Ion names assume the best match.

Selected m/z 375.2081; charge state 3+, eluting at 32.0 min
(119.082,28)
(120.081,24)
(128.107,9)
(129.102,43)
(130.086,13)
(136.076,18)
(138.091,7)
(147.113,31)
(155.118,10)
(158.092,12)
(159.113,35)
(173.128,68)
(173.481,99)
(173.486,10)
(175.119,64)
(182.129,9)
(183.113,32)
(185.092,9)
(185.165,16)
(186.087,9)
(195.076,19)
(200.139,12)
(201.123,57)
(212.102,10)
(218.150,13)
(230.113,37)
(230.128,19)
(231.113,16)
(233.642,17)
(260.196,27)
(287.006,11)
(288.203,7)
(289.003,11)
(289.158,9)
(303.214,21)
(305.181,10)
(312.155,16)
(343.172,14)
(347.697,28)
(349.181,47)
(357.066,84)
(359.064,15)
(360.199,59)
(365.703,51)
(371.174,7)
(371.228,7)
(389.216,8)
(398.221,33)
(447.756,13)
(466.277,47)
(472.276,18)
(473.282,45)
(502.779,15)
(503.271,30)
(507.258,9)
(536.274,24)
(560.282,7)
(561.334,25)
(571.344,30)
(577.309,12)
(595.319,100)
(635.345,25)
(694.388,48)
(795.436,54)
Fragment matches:
175.119 → y1+ +R
303.214 → y2+ +K
466.277 → y3+ +Y
233.642 → y3++
595.319 → y4+ +E
694.388 → y5+ +V
347.697 → y5++
795.436 → y6+ +T
398.221 → y6++
447.756 → y7++ +V
230.113 → b2+ +TQ
158.092 → y1-NH3+
577.309 → y4-H2O+
289.158 → y4-H2O++
389.216 → y6-H2O++
502.779 → y8-H2O++
503.271 → y8-NH3++
212.102 → b2-H2O+
312.155 → b3-NH3+
136.076 → immonium Y
Hits:
  TQVTVEYKR, 99%
Modified residues: none | Molecular formula: C49H82N14O16 | Calculated monoisotopic mass: 1122.6033 Da | Share of listed intensity explained: 35% | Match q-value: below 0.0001 | Source protein: S-adenosylmethionine synthase (METM, A8HYU5) | Precursor neutral mass: 1122.602 Da | Order not shown by the fragments: T1-Q2

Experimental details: Biological source: Chlamydomonas reinhardtii. The sample: material: soluble secretome of mating gametes; extract: SDS-PAGE gel slice, tryptic digest. Protein cleavage by trypsin. Which instrument and fragmentation? Orbitrap Fusion and HCD.